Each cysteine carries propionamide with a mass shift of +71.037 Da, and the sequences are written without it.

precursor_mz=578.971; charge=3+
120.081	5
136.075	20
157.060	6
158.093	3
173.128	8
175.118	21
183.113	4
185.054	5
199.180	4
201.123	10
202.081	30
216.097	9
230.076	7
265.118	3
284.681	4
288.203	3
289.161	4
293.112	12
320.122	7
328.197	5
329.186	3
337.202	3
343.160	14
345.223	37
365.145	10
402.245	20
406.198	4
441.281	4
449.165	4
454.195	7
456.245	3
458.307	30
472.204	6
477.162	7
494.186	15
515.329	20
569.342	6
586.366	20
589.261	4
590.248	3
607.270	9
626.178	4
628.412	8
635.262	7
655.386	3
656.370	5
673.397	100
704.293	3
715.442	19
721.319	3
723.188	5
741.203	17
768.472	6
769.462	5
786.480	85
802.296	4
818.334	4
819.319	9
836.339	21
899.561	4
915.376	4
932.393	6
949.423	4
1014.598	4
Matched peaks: {"136.075": "imm(Y)", "158.093": "y1-NH3", "173.128": "internal LS-CO", "175.118": "y1", "183.113": "internal LS-H2O", "185.054": "b2-NH3", "201.123": "internal LS", "202.081": "b2", "216.097": "internal SQ", "230.076": "internal ND", "265.118": "internal YE-CO", "288.203": "y2", "293.112": "internal YE", "328.197": "y3-NH3", "337.202": "y6++", "343.160": "internal LND", "345.223": "y3", "365.145": "b3", "406.198": "internal YEL", "441.281": "y4-NH3", "456.245": "internal LNDI", "458.307": "y4", "472.204": "internal ELND", "477.162": "b4-NH3", "494.186": "b4", "569.342": "y5-NH3", "586.366": "y5", "589.261": "b5-H2O", "590.248": "b5-NH3", "607.270": "b5", "655.386": "y6-H2O", "656.370": "y6-NH3", "673.397": "y6", "721.319": "b6", "768.472": "y7-H2O", "786.480": "y7", "818.334": "b7-H2O", "819.319": "b7-NH3", "836.339": "b7", "899.561": "y8", "932.393": "b8-NH3", "949.423": "b8", "1014.598": "y9"}
Candidate: SNYELNDILSQLGIR
Assignment confidence: 0.99
PTMs: none; Theoretical neutral mass: 1733.8948 Da; Share of listed intensity explained: 78%; Cleavages seen: 13 of 14; Residues whose order the peaks leave open: S1-N2

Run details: Sample from Bos taurus. Sample details: strain: German Holstein; material: kidney cortex and medulla; medium: total mixed ration, 15% crude protein. The protease here was trypsin. Acquisition instrument: Q Exactive HF.